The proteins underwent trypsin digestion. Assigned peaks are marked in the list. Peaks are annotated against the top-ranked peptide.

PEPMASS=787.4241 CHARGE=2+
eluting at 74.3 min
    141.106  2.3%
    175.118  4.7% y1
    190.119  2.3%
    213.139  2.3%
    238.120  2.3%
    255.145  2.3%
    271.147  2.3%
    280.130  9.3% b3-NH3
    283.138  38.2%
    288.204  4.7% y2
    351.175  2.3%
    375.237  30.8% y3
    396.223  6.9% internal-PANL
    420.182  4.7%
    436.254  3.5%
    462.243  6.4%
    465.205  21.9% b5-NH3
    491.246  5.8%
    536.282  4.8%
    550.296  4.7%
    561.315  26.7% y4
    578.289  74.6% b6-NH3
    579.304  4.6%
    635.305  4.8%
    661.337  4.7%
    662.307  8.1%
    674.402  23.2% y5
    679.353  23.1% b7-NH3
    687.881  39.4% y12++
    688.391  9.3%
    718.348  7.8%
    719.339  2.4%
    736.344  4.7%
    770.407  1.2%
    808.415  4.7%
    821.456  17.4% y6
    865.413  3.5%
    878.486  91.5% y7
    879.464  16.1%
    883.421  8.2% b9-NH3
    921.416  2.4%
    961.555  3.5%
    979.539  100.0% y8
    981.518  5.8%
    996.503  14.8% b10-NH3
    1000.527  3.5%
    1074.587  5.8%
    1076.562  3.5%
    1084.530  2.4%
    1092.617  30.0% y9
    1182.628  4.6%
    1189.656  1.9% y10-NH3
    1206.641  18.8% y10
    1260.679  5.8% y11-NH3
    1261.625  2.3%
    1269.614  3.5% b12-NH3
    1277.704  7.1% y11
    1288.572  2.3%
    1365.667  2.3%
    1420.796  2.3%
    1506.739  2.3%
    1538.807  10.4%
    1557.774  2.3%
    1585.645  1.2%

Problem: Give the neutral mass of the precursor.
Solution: A neutral mass of 1572.834 Da follows from (m/z − 1.00728) × 2.

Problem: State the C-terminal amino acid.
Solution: R, that is, arginine.

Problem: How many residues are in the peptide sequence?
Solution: The peptide has 14 residues.

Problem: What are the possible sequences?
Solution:
1. QAPANLTGFLWSLR 0.99

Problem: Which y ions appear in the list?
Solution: y1, y2, y3, y4, y5, y6, y7, y8, y9, y10, y11 and y12.

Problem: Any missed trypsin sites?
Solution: It has none.

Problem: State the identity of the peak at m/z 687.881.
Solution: Ion: y12++. m/z: 687.881. Corresponds to the last 12 residues (PANLTGFLWSLR), charge 2+.